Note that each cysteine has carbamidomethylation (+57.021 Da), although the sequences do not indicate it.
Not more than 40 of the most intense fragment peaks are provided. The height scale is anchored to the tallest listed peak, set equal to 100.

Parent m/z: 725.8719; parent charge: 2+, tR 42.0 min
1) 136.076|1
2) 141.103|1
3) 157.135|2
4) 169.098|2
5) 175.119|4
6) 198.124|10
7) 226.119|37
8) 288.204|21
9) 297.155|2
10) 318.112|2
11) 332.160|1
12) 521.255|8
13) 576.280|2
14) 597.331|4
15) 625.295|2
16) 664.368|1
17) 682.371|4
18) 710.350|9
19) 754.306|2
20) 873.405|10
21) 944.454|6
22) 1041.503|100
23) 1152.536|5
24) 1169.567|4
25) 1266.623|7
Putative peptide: IAPQPAYGYSDLR
Match confidence: 0.99
Mods: none | Theoretical neutral mass: 1449.7252 Da | Precursor error: +2.8 ppm | Matched intensity: 95% | Cleavages seen: 8 of 12 | Peptide ends: one end was not made by the enzyme | Residues the ladder does not order: I1-A2, G8-D11
Ion assignments:
136.076  imm. Y
141.103  int AP-CO
157.135  a(2)
169.098  int AP
175.119  y(1)
198.124  int PQ-CO
226.119  int PQ
288.204  y(2)
297.155  int APQ
332.160  int PAY
521.255  y(9)(2+)
576.280  y(10)-H2O(2+)
625.295  y(11)-NH3(2+)
710.350  y(6)
873.405  y(7)
944.454  y(8)
1041.503  y(9)
1152.536  y(10)-NH3
1169.567  y(10)
1266.623  y(11)

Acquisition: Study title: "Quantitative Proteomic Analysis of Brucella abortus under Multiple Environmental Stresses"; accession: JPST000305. Sample origin: Brucella abortus. Cells were washed, sonicated in lysis buffer, then proteins were reduced, alkylated and trypsin-digested in solution. Nano-LC C18, 195 min gradient, Q Exactive HF, data-dependent top-15 HCD, label-free quantification with Proteome Discoverer/SEQUEST. Sample conditions: strain: 104-M; material: cells. The proteins underwent trypsin digestion.